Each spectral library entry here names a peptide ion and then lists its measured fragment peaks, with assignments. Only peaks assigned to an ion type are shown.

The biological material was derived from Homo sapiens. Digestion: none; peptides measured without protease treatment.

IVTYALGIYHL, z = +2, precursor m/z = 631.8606
136.076 8 imm. Y
185.165 100 a2
201.124 5 int VT
213.160 46 b2
237.123 23 int TY-CO
265.118 13 int TY
269.161 44 y2
296.197 11 b3-H2O
301.129 13 int YH
314.208 14 b3
336.155 18 int TYA
432.225 28 y3
435.226 9 int VTYA
471.232 8 int GIYH
602.330 42 y5
715.418 33 y6
786.450 47 y7
949.515 25 y8
1050.558 89 y9
P(correct): 99%